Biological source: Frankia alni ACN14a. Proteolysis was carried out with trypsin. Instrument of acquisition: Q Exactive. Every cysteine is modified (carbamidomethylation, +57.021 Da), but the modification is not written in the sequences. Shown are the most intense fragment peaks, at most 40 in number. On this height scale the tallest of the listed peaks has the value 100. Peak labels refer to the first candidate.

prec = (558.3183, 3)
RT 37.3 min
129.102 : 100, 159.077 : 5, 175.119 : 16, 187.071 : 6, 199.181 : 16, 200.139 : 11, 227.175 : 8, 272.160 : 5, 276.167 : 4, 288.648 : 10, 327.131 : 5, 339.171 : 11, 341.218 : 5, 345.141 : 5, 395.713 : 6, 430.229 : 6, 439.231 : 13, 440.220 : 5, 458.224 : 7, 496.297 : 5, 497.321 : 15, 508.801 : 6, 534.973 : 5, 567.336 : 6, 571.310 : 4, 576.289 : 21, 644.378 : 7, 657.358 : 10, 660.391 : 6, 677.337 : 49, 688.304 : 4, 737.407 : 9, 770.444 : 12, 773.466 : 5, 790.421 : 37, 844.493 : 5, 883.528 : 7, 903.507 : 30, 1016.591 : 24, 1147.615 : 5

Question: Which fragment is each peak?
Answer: 175.119 (y1), 276.167 (y2), 439.231 (y3), 576.289 (y4), 288.648 (y4++), 677.337 (y5), 339.171 (y5++), 790.421 (y6), 395.713 (y6++), 903.507 (y7), 1016.591 (y8), 508.801 (y8++), 644.378 (y11++), 737.407 (y13++), 200.139 (b2), 657.358 (b7), 770.444 (b8), 883.528 (b9), 159.077 (TG internal), 187.071 (GE internal), 199.181 (IL-CO internal), 227.175 (IL internal), 272.160 (TGI internal), 345.141 (GETG internal)

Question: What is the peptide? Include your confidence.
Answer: AKGETGILLITHYTR
Conf.: 99%
Close rivals: none close

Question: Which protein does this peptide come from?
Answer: Transport protein associated with Fe-S cluster assembly ATP-binding component (sufC, Q0RH32), residues 192 to 206.